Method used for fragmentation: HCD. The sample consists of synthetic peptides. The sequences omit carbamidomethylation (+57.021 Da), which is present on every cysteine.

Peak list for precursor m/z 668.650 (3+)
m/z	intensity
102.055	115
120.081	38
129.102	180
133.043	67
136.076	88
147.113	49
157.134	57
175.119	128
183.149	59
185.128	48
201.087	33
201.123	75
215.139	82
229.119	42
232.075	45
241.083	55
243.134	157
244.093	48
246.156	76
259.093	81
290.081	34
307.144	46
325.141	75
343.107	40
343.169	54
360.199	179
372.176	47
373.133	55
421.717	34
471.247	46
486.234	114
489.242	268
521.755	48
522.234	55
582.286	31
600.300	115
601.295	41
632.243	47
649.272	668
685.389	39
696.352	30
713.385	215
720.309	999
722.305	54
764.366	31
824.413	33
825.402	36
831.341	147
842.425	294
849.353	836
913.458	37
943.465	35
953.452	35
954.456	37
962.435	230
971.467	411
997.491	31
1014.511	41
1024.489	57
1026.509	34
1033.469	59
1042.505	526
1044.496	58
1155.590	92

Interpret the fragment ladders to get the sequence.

The neutral mass calculated from the precursor m/z 668.650 and charge 3+ is 2002.928 Da.

y series, reading in from the C-terminus, initial value water plus a proton (19.018):
y1 175.119: +156.101 = R
y2 246.156: +71.037 = A
y3 360.199: +114.043 = N
y4 489.242: +129.043 = E
y5 649.272: +160.030 = C(+57.02)
y6 720.309: +71.037 = A
y7 849.353: +129.044 = E
y8 962.435: +113.082 = L/I
y9 1033.469: +71.034 = A
MH+ exceeds the last y ion by 970.47, corresponding to a stretch of undetermined residues

Reading the b ions from the N-terminus, with a proton (1.007) as the start:
b? 600.300: +599.293 = a stretch of undetermined residues
b? 713.385: +113.085 = L/I
b? 842.425: +129.040 = E
b? 971.467: +129.042 = E
b? 1042.505: +71.038 = A
b? 1155.590: +113.085 = L/I

From these steps alone: [599.293]LEEALEACENAR. Leu and Ile weigh the same, so both are written L.

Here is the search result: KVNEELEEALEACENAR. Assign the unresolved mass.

KVNEE accounts for the 599.293 gap (calc. 599.291).
The peptide's calculated mass is 2002.927 Da.

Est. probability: 0.99
Fragment annotation: [(102.055, "imm. E"), (133.043, "imm. C(cam)"), (157.134, "int. AL-CO"), (175.119, "y1"), (185.128, "int. AL"), (201.087, "int. EA"), (215.139, "int. EL-CO"), (232.075, "int. AC"), (241.083, "int. EE-H2O"), (243.134, "int. EL"), (244.093, "int. NE"), (246.156, "y2"), (259.093, "int. EE"), (290.081, "int. CE"), (325.141, "y5^2+"), (343.169, "y3-NH3"), (360.199, "y3"), (372.176, "int. EEL"), (373.133, "int. NEE"), (421.717, "b7^2+"), (486.234, "b8^2+"), (489.242, "y4"), (521.755, "b9^2+"), (582.286, "b5-H2O"), (600.300, "b5"), (632.243, "y5-NH3"), (649.272, "y5"), (685.389, "a6"), (696.352, "b6-NH3"), (713.385, "b6"), (720.309, "y6"), (824.413, "b7-H2O"), (825.402, "b7-NH3"), (831.341, "y7-H2O"), (842.425, "b7"), (849.353, "y7"), (953.452, "b8-H2O"), (954.456, "b8-H2O iso1"), (962.435, "y8"), (971.467, "b8"), (1014.511, "a9"), (1024.489, "b9-H2O"), (1033.469, "y9"), (1042.505, "b9"), (1155.590, "b10")]